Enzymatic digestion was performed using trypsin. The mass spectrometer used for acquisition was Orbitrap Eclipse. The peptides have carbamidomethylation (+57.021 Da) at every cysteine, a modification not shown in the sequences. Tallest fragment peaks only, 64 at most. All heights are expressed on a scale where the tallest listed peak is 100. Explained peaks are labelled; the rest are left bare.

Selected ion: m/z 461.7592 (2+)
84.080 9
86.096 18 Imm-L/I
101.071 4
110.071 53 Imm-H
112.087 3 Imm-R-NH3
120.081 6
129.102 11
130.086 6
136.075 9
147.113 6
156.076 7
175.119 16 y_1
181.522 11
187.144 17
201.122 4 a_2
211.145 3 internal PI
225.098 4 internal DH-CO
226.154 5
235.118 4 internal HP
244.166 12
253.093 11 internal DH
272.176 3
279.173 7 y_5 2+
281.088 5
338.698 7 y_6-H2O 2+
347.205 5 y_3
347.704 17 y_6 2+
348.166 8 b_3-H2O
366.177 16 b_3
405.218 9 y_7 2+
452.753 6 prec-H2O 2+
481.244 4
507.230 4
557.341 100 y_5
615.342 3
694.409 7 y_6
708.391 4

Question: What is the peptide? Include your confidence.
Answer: IDHPIATR [almost certain]

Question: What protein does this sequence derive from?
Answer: RNA pseudouridine synthase superfamily protein (TGME49_306660, S8EVM2), residues 4813 to 4820.